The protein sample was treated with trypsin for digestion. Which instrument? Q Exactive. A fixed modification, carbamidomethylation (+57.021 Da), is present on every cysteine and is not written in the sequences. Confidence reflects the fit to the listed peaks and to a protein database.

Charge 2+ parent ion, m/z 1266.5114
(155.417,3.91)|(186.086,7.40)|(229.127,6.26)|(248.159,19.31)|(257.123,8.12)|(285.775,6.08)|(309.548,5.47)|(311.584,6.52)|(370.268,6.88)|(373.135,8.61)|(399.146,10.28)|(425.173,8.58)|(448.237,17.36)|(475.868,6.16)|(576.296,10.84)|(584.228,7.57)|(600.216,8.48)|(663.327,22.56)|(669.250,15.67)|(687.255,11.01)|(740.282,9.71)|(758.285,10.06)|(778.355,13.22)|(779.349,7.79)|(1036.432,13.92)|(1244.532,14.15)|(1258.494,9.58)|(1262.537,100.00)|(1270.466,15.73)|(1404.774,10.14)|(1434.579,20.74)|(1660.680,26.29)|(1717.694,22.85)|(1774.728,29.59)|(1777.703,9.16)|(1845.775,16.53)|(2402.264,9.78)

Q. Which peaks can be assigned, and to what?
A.
  186.086 b3
  229.127 a4
  248.159 y2
  257.123 b4
  373.135 internal-AGED
  399.146 internal-PEGD
  425.173 b6-H2O
  448.237 y4
  576.296 y5
  600.216 internal-PEEED
  663.327 y6
  669.250 b8-H2O
  687.255 b8
  740.282 b9-H2O
  758.285 b9
  778.355 y7
  1036.432 y9
  1244.532 y11-H2O
  1262.537 y11
  1270.466 b15
  1434.579 y13
  1660.680 y15
  1717.694 y16
  1774.728 y17

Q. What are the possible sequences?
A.
#1 GGAAGEDEAGGPEGDPEEEDSQAETK (0.99)

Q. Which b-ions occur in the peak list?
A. b3, b4, b8, b9 and b15.